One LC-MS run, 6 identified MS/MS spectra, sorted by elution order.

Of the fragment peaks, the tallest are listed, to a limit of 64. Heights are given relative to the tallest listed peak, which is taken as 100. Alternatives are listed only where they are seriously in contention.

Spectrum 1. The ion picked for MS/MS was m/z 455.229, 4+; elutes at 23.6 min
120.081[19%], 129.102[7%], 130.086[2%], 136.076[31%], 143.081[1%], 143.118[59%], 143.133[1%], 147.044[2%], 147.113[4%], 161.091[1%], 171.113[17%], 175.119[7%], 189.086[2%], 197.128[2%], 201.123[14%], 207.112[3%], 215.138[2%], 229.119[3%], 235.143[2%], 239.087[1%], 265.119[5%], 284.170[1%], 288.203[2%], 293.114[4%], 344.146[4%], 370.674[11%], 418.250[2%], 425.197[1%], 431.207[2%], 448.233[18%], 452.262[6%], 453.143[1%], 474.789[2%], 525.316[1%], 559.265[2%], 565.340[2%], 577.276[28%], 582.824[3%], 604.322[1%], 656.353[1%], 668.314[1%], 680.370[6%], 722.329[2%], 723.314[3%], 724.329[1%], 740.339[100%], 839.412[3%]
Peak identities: y1 +K at 147.113, y7 2+ at 418.250, y8 2+ +L at 474.789, y9 2+ +T at 525.316, y10 2+ +D at 582.824, y11 2+ +M[Oxidation] at 656.353, y1-H2O at 129.102, y1-NH3 at 130.086, y2-NH3 at 201.123, a2 at 207.112, imm. F at 120.081
ID: FSTGNM[Oxidation]DTLHVRPQAK
ID confidence: probable

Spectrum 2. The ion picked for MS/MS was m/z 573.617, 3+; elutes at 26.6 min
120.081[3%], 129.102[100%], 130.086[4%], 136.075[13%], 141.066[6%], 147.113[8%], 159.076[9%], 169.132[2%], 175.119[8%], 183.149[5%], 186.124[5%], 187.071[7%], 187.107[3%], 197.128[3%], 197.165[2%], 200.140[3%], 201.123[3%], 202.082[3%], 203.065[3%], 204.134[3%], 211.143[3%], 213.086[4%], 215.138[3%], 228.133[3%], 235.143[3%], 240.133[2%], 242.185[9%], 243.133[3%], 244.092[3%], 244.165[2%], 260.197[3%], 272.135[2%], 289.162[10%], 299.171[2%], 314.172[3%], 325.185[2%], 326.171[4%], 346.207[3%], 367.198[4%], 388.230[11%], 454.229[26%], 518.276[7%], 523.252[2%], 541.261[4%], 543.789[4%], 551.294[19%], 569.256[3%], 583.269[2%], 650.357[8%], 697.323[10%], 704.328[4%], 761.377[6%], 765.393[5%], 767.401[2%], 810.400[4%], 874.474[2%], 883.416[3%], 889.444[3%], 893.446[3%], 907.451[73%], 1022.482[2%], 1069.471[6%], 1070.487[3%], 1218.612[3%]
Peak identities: y1 +R at 175.119, y3 +GG at 289.162, y4 +V at 388.230, y5 +Y at 551.294, y6 +V at 650.357, y7 +D at 765.393, y9 +GA at 893.446, y10 +E at 1022.482, y12 +PV at 1218.612, b2 +GE at 187.071, b9 at 883.416, b11 +AD at 1069.471, y3-NH3 at 272.135, a2 at 159.076, int(GAD) at 244.092, int(PVE) at 326.171, int(PVEGA) at 454.229, int(PVEGAD) at 569.256, imm. Y at 136.075
ID: GEEGKPVEGADVYVGGR
ID confidence: confident

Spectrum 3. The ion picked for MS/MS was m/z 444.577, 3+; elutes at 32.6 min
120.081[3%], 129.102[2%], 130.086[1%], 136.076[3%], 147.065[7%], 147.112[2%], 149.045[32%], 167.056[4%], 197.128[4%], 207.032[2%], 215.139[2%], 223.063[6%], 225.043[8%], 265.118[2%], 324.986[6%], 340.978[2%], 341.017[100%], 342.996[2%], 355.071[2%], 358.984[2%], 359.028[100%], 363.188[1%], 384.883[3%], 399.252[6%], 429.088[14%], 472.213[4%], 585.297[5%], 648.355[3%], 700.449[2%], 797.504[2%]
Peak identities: y1 +K at 147.112, y3 +SE at 363.188, y6 +ATL at 648.355, b4 at 472.213, b5 +L at 585.297, y1-H2O at 129.102, y1-NH3 at 130.086
ID: AREDLVATLSEK
ID confidence: probable

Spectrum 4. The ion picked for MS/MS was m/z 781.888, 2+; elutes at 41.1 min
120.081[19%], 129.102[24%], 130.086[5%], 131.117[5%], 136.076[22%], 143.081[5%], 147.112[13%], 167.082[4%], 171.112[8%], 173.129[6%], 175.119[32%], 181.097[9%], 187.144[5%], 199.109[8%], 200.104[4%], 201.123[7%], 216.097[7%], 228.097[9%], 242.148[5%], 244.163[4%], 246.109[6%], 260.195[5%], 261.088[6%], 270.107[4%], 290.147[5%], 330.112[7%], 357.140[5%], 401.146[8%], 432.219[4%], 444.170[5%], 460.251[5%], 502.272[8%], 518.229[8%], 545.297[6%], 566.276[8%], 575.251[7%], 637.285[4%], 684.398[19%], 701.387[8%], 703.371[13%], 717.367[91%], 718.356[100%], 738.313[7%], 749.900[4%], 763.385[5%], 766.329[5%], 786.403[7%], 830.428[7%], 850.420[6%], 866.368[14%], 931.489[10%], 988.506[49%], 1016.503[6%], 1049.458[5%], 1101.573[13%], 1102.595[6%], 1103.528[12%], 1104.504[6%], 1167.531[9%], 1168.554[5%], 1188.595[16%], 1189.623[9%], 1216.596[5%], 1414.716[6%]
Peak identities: y1 +R at 175.119, y2 +D at 290.147, y4 +GI at 460.251, y6 +LQ at 701.387, y7 +E at 830.428, y8 +T at 931.489, y9 +G at 988.506, y10 +L at 1101.573, b3 +SGT at 246.109, b11 at 1103.528, b3-H2O at 228.097, b4-H2O at 357.140, b5-H2O at 444.170
ID: SGTESLGTELQGIDR
ID confidence: confident

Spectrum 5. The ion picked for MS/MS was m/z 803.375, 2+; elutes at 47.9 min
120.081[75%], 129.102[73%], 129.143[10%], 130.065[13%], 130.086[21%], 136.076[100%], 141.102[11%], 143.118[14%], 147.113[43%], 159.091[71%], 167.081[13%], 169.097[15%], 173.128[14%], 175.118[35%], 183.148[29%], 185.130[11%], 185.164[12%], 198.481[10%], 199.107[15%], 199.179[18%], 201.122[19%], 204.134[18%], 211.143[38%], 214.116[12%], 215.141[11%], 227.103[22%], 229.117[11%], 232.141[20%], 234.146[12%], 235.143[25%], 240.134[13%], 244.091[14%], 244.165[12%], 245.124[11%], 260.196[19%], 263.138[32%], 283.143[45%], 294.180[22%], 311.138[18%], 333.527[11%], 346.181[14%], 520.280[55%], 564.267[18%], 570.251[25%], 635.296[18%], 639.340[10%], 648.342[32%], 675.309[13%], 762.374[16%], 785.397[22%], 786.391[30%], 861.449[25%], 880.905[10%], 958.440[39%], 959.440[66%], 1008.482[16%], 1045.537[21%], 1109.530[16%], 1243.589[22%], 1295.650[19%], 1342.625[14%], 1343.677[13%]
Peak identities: y1 +K at 147.113, y2 +F at 294.180, y4 +PE at 520.280, y5 +Q at 648.342, y6 +N at 762.374, y7 +V at 861.449, y8 +M[Oxidation] at 1008.482, y9 +T at 1109.530, b2 +YF at 311.138, y1-H2O at 129.102, y1-NH3 at 130.086, y9-CH4SO at 1045.537, a2 at 283.143, imm. F at 120.081, imm. Y at 136.076, imm. W at 159.091
ID: YFWTM[Oxidation]VNQPEFK
ID confidence: confident

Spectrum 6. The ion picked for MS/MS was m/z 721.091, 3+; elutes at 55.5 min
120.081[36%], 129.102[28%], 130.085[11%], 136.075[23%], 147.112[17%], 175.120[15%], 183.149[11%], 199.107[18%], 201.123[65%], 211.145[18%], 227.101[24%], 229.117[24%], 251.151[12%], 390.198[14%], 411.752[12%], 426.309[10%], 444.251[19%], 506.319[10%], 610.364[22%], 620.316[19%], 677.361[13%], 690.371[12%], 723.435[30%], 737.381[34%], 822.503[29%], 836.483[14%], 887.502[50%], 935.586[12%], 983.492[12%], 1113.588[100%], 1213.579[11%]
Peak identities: y1 +R at 175.120, y6 at 677.361, y8 +PL at 887.502, y8 2+ at 444.251, y10 +PE at 1113.588, b6 at 610.364, b7 +L at 723.435, b8 +V at 822.503, b8 2+ at 411.752, b9 +L at 935.586, int(PI-CO) at 183.149, int(PE-CO) at 199.107, int(PI) at 211.145, int(PE) at 227.101
ID: GDKVPILVLIPEPLTQSVSR
ID confidence: probable

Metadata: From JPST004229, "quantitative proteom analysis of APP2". The analysed material came from Arabidopsis thaliana. The study examines how Rubisco large subunit (RbcL) in Arabidopsis is processed at its N-terminus by chloroplast aminopeptidases (MetAP1C, AMPP2) and the acetyltransferase GNAT7. It asks how disrupting this pathway affects Rubisco assembly, stimulation and stability. This dataset is a quantitative proteome analysis related to AMPP2. The peptides come from proteins digested with trypsin. The mass spectrometer used was Orbitrap Exploris 480, with HCD as the fragmentation method.